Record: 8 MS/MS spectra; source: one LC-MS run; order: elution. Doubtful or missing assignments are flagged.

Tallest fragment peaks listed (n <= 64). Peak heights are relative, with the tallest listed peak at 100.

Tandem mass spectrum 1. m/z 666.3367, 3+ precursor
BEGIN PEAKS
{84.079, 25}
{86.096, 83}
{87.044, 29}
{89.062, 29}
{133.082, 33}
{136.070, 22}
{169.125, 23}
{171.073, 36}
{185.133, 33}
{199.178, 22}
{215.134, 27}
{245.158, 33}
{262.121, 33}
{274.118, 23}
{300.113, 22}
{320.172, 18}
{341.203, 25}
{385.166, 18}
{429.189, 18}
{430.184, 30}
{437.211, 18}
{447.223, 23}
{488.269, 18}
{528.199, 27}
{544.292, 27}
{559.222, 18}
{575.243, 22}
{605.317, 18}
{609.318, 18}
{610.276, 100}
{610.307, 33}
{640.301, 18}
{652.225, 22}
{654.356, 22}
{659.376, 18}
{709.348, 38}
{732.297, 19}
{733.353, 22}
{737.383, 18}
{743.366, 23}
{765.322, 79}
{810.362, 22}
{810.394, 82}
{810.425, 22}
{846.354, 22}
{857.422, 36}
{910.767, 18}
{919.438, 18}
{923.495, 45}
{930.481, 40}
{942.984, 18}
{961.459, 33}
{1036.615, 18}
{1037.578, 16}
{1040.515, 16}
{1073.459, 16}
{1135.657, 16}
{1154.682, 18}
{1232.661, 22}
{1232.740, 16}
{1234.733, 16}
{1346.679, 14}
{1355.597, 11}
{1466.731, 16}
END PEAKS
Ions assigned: 84.079 = imm. K-NH3, 86.096 = imm. L/I, 430.184 = y(3)-NH3, 447.223 = y(3), 610.276 = y(4), 652.225 = b(6), 709.348 = y(5), 765.322 = b(7), 810.394 = y(6), 923.495 = y(7), 961.459 = b(9), 1135.657 = y(9), 1232.661 = y(10)
Possible sequences: {"DMGSFNIPVIITVYQD(+57.02)K": "55%", "DMGSFNIPVIITVYQDK(+57.02)": "15%"}
The doubt is over which residue is modified.

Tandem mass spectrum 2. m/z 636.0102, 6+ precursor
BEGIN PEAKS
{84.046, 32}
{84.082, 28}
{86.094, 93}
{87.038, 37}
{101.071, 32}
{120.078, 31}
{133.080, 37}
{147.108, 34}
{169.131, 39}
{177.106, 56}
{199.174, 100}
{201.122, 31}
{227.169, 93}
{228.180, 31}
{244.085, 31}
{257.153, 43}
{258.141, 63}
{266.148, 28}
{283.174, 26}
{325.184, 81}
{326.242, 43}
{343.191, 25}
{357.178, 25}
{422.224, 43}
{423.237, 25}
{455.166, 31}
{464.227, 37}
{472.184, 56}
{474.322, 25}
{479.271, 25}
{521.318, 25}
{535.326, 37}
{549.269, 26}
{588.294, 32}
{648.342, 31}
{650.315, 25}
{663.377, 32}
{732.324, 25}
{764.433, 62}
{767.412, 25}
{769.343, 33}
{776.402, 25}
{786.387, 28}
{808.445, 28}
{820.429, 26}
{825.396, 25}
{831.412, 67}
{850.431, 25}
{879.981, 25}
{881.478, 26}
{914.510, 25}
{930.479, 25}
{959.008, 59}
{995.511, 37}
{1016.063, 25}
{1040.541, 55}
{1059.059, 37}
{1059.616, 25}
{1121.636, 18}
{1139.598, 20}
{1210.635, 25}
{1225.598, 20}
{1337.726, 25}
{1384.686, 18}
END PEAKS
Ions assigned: 84.046 = imm. E-H2O, 84.082 = imm. K-NH3, 86.094 = imm. L/I, 101.071 = imm. Q, 120.078 = imm. F, 147.108 = y(1), 199.174 = a(2), 201.122 = SI internal, 227.169 = b(2), 258.141 = y(2)-NH3, 325.184 = PVQ internal, 326.242 = b(3), 343.191 = QLT internal, 357.178 = LNE internal, 422.224 = y(3), 535.326 = y(4), 549.269 = PEH(+57.02)K internal, 663.377 = y(5), 764.433 = y(6), 820.429 = y(21)³⁺, 831.412 = y(13)²⁺, 879.981 = y(14)²⁺, 959.008 = y(16)²⁺, 1040.541 = b(9)-NH3, 1059.059 = y(18)²⁺, 1139.598 = b(10)-NH3, 1210.635 = y(10)
Possible sequences: {"LIVFLNENNVPVQLTSISAPEH(+57.02)KFEGLTQIFQK": "25%", "LIVFLNENNVPVQLTSISAPEHK(+57.02)FEGLTQIFQK": "10%", "LIVFLNENNVPVQLTSISAPE(+57.02)HKFEGLTQIFQK": "5%"}
The doubt is over which residue is modified.

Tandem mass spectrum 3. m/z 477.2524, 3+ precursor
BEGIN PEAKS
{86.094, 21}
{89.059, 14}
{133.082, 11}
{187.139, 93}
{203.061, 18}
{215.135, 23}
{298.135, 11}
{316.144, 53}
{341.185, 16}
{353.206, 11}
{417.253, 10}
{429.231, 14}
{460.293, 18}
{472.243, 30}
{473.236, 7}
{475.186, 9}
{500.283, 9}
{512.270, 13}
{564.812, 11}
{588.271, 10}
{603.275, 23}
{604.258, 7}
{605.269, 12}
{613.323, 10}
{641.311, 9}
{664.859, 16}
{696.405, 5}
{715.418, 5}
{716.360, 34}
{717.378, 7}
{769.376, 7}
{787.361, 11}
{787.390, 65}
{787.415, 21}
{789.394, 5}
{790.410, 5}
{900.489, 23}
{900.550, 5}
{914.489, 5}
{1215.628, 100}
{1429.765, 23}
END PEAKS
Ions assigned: 86.094 = imm. L/I, 187.139 = a(2), 215.135 = b(2), 341.185 = y(2), 429.231 = LSDL internal, 472.243 = y(3), 512.270 = b(5)-H2O, 564.812 = y(9)²⁺, 603.275 = y(4), 664.859 = y(11)²⁺, 696.405 = b(7)-H2O, 716.360 = y(5), 787.390 = y(6), 900.489 = y(7), 1215.628 = y(10), 1429.765 = precursor
Possible sequences: {"TLSDLIAIMMH(+57.02)K": "60%", "TLSDLIAIMMHK(+57.02)": "10%"}
The doubt is over which residue is modified.

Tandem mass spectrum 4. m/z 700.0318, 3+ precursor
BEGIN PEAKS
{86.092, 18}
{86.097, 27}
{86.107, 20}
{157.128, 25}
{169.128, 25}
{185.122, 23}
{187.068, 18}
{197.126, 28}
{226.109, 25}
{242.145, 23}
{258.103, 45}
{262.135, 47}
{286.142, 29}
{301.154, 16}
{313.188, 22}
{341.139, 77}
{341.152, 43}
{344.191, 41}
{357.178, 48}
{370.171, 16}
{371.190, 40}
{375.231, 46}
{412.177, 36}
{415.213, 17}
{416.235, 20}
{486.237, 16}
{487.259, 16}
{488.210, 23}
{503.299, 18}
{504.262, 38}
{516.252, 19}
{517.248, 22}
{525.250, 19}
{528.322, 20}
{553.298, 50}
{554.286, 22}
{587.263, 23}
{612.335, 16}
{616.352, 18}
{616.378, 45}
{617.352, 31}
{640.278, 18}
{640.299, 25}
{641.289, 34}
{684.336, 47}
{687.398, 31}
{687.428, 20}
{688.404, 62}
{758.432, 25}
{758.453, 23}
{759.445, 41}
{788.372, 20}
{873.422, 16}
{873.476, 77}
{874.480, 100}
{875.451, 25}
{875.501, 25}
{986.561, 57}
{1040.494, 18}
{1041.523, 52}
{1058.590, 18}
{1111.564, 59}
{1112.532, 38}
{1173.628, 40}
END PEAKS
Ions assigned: 86.097 = imm. L/I, 157.128 = a(2), 185.122 = b(2), 242.145 = b(3), 262.135 = y(2), 286.142 = LGD internal, 313.188 = ALQ internal, 341.152 = PQD internal, 357.178 = b(4), 371.190 = ALDA internal, 375.231 = y(3), 412.177 = PQDA internal, 486.237 = y(4)-NH3, 488.210 = FPQD internal, 503.299 = y(4), 553.298 = b(6), 616.378 = y(5), 640.299 = PQDALD internal, 684.336 = PVFPQD internal, 687.398 = y(6), 688.404 = y(6) M+1, 758.432 = y(7), 759.445 = y(7) M+1, 873.476 = y(8), 874.480 = y(8) M+1, 986.561 = y(9), 1040.494 = b(10), 1111.564 = b(11)
Possible sequences: {"ALGDPVFPQDALDAALQIDK via the M+1 peak": "80%"}

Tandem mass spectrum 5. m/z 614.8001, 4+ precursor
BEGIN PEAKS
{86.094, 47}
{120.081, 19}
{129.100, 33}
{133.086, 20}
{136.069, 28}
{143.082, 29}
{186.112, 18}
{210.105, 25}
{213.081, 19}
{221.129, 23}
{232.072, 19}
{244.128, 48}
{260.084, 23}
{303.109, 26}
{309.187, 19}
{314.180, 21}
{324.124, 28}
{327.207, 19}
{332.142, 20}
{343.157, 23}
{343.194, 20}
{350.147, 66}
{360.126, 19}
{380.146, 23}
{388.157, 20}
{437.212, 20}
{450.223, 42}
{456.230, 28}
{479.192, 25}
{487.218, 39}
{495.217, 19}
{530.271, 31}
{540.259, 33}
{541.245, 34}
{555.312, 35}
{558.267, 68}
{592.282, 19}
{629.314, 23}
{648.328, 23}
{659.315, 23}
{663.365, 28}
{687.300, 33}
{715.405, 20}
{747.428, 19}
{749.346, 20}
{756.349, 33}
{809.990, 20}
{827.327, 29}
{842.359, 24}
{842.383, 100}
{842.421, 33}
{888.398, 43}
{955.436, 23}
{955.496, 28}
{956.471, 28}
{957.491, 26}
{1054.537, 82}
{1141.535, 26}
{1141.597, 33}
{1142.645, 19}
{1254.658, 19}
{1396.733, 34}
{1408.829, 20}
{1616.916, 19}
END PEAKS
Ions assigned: 86.094 = imm. L/I, 244.128 = ATA internal, 260.084 = SDG internal, 303.109 = C(+57.02)AA internal, 309.187 = b(3)-H2O, 327.207 = b(3), 343.194 = AALS internal, 350.147 = y(2), 479.192 = y(3), 487.218 = b(4), 530.271 = a(5), 540.259 = b(5)-H2O, 541.245 = b(5)-NH3, 558.267 = b(5), 592.282 = y(4), 629.314 = b(6), 663.365 = y(11)²⁺, 842.383 = y(6), 888.398 = b(9), 955.436 = y(7), 1054.537 = y(8), 1141.535 = y(9), 1254.658 = y(10), 1396.733 = y(12)
Possible sequences: {"QVVC(+57.02)AASDGATAALSVISYLEHH(+57.02)": "45%", "QVVC(+57.02)AASDGATAALSVISYLEH(+57.02)H": "30%"}
The doubt is over which residue is modified.

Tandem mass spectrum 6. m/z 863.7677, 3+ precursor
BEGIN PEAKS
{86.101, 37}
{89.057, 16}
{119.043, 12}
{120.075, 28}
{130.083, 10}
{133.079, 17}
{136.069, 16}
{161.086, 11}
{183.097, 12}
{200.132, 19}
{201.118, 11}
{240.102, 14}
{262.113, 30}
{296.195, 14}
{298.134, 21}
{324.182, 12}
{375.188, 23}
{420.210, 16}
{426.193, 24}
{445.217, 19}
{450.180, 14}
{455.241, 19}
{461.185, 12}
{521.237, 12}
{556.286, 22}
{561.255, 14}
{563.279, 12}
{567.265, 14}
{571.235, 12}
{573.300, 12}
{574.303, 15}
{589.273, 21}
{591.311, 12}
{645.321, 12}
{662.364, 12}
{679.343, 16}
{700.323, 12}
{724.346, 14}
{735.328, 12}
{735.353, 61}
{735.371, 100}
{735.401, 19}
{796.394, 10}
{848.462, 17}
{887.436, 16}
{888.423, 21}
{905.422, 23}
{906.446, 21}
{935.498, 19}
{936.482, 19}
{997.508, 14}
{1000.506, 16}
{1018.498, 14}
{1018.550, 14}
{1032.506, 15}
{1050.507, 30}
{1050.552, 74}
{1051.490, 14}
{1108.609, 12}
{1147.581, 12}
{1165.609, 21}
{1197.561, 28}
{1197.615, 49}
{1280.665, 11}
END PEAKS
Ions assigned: 130.083 = y(1)-NH3, 200.132 = a(2), 298.134 = PAE internal, 324.182 = b(3)-NH3, 426.193 = PAEQ internal, 567.265 = y(4), 573.300 = b(5)-H2O, 574.303 = b(5)-NH3, 591.311 = b(5), 645.321 = b(6)-NH3, 662.364 = b(6), 735.371 = y(6), 848.462 = y(7), 887.436 = b(8)-H2O, 888.423 = b(8)-NH3, 905.422 = b(8), 935.498 = y(8), 1000.506 = b(9)-H2O, 1018.498 = b(9), 1032.506 = y(9)-H2O, 1050.507 = y(9), 1147.581 = b(10)-H2O, 1165.609 = b(10), 1197.561 = y(10)
Possible sequences: {"QVISYAQDIFNLFN(+0.98)SIPAEQYK": "95%"}
Calculated mass: 2588.2799 Da

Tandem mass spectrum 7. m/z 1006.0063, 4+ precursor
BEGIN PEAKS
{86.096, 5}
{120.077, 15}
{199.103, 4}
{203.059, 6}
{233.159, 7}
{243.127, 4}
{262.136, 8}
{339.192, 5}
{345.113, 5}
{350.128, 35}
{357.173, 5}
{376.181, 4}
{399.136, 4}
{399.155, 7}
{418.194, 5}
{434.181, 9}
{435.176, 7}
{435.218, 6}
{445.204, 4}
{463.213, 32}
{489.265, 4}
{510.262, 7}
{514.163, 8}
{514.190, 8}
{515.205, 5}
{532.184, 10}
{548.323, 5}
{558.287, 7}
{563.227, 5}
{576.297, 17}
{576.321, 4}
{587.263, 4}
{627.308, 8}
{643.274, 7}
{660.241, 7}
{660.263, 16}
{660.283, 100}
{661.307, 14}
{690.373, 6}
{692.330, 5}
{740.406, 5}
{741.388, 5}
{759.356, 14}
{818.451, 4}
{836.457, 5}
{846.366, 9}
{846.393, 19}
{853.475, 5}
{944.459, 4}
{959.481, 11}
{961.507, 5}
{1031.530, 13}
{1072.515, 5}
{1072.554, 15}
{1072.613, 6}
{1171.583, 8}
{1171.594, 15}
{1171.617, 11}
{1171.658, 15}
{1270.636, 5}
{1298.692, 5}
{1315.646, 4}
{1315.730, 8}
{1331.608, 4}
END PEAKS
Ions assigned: none made
Possible sequences: not identified

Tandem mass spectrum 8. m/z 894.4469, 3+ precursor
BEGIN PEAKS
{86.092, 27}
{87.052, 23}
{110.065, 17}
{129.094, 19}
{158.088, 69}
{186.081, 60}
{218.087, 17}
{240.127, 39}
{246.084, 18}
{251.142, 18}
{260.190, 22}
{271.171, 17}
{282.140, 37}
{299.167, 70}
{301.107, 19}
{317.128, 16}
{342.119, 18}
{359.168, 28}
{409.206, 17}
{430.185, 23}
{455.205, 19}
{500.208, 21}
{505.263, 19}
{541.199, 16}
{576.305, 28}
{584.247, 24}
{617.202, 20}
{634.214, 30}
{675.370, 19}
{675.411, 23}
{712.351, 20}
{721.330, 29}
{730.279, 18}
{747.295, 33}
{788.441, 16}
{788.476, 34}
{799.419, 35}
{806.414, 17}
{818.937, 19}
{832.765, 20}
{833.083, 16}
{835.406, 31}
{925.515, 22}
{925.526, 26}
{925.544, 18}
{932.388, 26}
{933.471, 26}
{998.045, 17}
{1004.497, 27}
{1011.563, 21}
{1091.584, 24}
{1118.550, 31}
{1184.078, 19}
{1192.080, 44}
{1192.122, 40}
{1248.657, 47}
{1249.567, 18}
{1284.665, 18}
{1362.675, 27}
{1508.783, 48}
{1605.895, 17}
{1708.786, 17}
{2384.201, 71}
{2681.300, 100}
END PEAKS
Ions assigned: none made
Possible sequences: unassigned

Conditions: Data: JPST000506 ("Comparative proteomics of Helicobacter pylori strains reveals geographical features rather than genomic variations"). Experimental condition: organism: Helicobacter pylori. The protein sample was treated with trypsin for digestion.